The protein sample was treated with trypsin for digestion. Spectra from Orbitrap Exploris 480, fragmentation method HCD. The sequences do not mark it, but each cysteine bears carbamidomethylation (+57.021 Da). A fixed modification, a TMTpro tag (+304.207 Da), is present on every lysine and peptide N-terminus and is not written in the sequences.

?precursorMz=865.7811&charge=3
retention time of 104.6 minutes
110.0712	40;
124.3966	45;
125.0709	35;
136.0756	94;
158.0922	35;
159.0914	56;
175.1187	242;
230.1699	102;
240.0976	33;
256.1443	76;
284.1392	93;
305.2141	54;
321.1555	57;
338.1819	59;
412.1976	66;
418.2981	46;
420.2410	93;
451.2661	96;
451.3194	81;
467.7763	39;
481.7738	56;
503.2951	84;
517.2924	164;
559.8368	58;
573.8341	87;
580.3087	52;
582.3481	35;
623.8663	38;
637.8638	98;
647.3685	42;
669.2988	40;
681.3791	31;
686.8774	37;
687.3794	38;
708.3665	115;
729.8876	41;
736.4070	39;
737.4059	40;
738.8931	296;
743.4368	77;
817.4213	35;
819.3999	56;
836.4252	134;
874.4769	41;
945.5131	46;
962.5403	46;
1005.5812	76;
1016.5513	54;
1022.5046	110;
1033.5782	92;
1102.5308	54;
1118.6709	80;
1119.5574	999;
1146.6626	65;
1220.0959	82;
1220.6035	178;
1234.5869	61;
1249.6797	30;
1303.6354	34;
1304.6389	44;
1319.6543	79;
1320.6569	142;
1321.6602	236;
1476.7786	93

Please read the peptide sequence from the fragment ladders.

For the precursor at m/z 865.7811 in charge state 3+, the neutral mass is 2594.321 Da.

From a start of water plus a proton (19.018), the y ions read from the C-terminal end:
y1 175.1187: +156.1009 = R
y2 338.1819: +163.0632 = Y
y3 451.2661: +113.0842 = L/I
y4 580.3087: +129.0426 = E
y5 708.3665: +128.0578 = Q
y6 836.4252: +128.0587 = Q
y7 1022.5046: +186.0794 = W
y8 1119.5574: +97.0528 = P
y9 1234.5869: +115.0295 = D
Between the last y ion and the whole peptide (MH+): 1360.74 = residues not identified by this step

b ladder, starting at 1.007 for a proton, read from the N-terminus:
b1 418.2981: +417.2908 = L/I with the terminal +304.21
b? 962.5403: +544.2422 = residues not identified by this step
b? 1033.5782: +71.0379 = A
b? 1146.6626: +113.0844 = L/I
b? 1476.7786: +330.1160 = residues not identified by this step

The complement of y 1234.5869 lies 215.09 from b 1146.6626: perhaps N + T, or Q + S (order unknown)

That gives L[gap 544.2422]AL[gap 215.09]DPWQQELYR; these steps do not settle the rest. Leu and Ile weigh the same, so both are written L.

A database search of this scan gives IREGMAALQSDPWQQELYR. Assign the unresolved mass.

Gap 544.2422 -> REGMA (544.243)
Gap 215.09 -> QS (215.091)
The peptide's calculated mass is 2594.324 Da.

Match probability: 99%
Marked peaks: 175.1187 is y1 | 338.1819 is y2 | 451.2661 is y3 | 580.3087 is y4 | 708.3665 is y5 | 836.4252 is y6 | 1022.5046 is y7 | 1119.5574 is y8 | 1234.5869 is y9 | 418.2981 is b1 | 962.5403 is b6 | 481.7738 is b6 2+ | 1033.5782 is b7 | 517.2924 is b7 2+ | 1146.6626 is b8 | 573.8341 is b8 2+ | 637.8638 is b9 2+ | 681.3791 is b10 2+ | 1476.7786 is b11 | 738.8931 is b11 2+ | 158.0922 is y1-NH3 | 321.1555 is y2-NH3 | 819.3999 is y6-NH3 | 1102.5308 is y8-NH3 | 743.4368 is b4-NH3 | 874.4769 is b5-NH3 | 945.5131 is b6-NH3 | 1016.5513 is b7-NH3 | 729.8876 is b11-H2O 2+ | 1005.5812 is a7 | 1118.6709 is a8 | 256.1443 is internal PW-CO | 284.1392 is internal PW | 412.1976 is internal PWQ | 669.2988 is internal PWQQE | 136.0756 is imm(Y) | 159.0914 is imm(W) | 305.2141 is tag ion